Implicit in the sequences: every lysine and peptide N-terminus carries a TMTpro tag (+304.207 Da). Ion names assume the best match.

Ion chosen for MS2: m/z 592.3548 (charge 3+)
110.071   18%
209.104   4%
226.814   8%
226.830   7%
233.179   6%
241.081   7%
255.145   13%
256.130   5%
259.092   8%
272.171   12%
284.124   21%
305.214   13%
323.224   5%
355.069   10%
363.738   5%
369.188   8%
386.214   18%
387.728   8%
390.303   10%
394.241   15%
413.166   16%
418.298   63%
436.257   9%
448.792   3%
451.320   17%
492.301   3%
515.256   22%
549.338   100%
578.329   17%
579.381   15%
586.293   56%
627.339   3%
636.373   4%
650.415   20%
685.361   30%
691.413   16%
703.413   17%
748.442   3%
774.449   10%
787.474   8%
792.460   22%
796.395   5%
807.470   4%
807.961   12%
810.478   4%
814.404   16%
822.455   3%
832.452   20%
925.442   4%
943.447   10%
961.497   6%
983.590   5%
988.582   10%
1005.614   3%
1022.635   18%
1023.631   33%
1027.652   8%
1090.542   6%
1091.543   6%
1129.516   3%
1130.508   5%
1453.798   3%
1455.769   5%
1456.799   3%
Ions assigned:
451.320	y1 +K
579.381	y2 +Q
650.415	y3 +A
787.474	y4 +H
394.241	y4++
983.590	y6 +PV
492.301	y6++
436.257	b1 +M
578.329	b3 +AA
691.413	b4 +L
792.460	b5 +T
988.582	b7 +PV
774.449	b5-H2O
110.071	imm(H)
305.214	cleaved tag
First choice: MAALTPVHAQK (secure, 99%)
PTMs: only the fixed ones | Elemental formula: C67[13C]14H137N17[15N]4O20S | Monoisotopic mass: 1774.0421 Da | Mass error: +0.3 ppm | Bonds covered: 8 of 10 | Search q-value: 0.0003 | Protein match: Uncharacterized protein (Bd3094, Q6MIQ7) | Position in protein: 204-214 | Taxon: Bdellovibrio bacteriovorus | Precursor neutral mass: 1774.043 Da
Further peaks fit a co-eluting peptide: LMPGEEEVAENPR, 3+, precursor 592.30. Ions: y2 272.171, y3 386.214, y4 515.256, b2 549.338, y5 586.293, y6 685.361, b4 703.413, y7 814.404, b5 832.452, y8 943.447, b6 961.497, b7 1090.542, y10 1129.516

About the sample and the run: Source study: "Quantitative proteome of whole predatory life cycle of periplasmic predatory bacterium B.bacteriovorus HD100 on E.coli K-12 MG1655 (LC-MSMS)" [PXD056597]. The analysed material came from Bdellovibrio bacteriovorus HD100. The sample: strain: HD100 and K-12 MG1655; material: cell pellet; genotype: wild type; medium: Ca/HEPES buffer. The digestion used trypsin. Instrument of acquisition: Orbitrap Fusion Lumos.